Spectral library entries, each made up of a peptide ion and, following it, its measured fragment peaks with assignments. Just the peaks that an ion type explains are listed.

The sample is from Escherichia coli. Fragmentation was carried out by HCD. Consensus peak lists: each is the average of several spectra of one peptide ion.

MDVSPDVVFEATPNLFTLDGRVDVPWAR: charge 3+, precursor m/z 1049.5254
(247.077,0.191) (b2)
(249.125,0.121) (internal FT)
(277.121,0.076) (internal FE)
(300.121,0.070) (internal SPD)
(346.146,0.126) (b3)
(433.177,0.096) (b4)
(528.295,0.071) (y9^2+)
(529.293,0.086) (y4)
(628.362,0.375) (y5)
(744.326,0.083) (b7)
(928.502,0.244) (y16^2+)
(979.027,0.151) (y17^2+)
(979.528,0.202) (y17^2+ isotope)
(1014.545,0.260) (y18^2+)
(1015.044,0.373) (y18^2+ isotope)
(1055.581,0.181) (y9)
(1070.561,0.065) (y19-NH3^2+)
(1079.067,0.209) (y19^2+)
(1079.568,0.346) (y19^2+ isotope)
(1152.616,0.601) (y20^2+)
(1153.103,1.000) (y20^2+ isotope)
(1202.146,0.371) (y21^2+)
(1202.636,0.713) (y21^2+ isotope)
(1251.662,0.103) (y22^2+)
(1357.712,0.276) (y24^2+)
(1358.216,0.566) (y24^2+ isotope)
Reliability: very high, 99%

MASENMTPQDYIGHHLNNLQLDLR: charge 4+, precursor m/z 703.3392
(203.085,0.198) (b2)
(288.204,1.000) (y2)
(331.126,0.192) (internal SEN)
(341.146,0.213) (internal PQD)
(403.231,0.078) (y3)
(504.210,0.076) (internal PQDY)
(516.316,0.126) (y4)
(533.203,0.112) (b5)
(618.348,0.089) (y10^2+)
(644.375,0.226) (y5)
(682.690,0.173) (y17^3+)
(771.929,0.106) (y13^2+)
(853.463,0.188) (y14^2+)
(871.500,0.074) (y7)
(902.466,0.090) (y15-NH3^2+)
(910.976,0.220) (y15^2+)
(966.493,0.107) (y16-NH3^2+)
(975.007,0.076) (y16^2+)
(985.545,0.205) (y8)
(1015.021,0.119) (y17-NH3^2+)
(1023.532,0.697) (y17^2+)
(1074.055,0.130) (y18^2+)
(1098.629,0.204) (y9)
(1235.693,0.203) (y10)
(1429.761,0.116) (y12)
Reliability: very high, 99%